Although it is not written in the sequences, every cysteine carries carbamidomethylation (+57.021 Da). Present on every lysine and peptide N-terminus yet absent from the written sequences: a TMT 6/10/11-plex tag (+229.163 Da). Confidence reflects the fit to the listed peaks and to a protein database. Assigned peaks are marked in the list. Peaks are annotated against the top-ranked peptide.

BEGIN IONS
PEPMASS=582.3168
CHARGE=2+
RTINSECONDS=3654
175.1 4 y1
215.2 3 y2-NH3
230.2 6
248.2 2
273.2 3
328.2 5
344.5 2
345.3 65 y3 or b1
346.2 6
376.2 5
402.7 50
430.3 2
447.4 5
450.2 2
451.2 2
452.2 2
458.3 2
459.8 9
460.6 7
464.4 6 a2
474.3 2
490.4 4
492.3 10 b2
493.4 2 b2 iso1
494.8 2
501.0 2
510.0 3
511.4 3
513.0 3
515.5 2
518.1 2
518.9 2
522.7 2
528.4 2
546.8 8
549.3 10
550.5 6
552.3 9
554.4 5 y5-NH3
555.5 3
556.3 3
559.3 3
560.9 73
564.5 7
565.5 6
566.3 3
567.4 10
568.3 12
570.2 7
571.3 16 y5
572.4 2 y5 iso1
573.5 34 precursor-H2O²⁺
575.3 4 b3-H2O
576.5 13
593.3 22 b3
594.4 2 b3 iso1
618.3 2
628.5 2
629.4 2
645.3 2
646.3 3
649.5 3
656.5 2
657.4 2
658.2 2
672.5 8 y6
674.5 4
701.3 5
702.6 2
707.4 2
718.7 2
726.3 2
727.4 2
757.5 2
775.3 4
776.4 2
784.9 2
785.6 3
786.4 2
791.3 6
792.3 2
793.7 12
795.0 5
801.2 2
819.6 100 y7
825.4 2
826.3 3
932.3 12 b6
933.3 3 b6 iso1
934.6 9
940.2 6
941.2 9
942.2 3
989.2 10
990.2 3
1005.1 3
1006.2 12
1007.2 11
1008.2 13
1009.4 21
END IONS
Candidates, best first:
#1 DFTPELGR, probability 99%
Error: +0.4 ppm
Intensity explained: 38%
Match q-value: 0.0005
From protein: Gem-associated protein 2 (GEMIN2, O14893)
Position in protein: 206-213
Species: Homo sapiens
Precursor neutral mass: 1162.619 Da

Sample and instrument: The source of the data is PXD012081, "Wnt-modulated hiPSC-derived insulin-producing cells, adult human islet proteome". Sample: Homo sapiens. Sample conditions: run type: fraction series; material: hiPSC-derived pancreatic endocrine cells and adult pancreatic islets (mixed in TMT pool); extract: basic pH reversed-phase peptide fraction. For digestion, trypsin was used. Setup: Orbitrap Fusion, CID. MS2 resolution: low (0.5 m/z tolerance).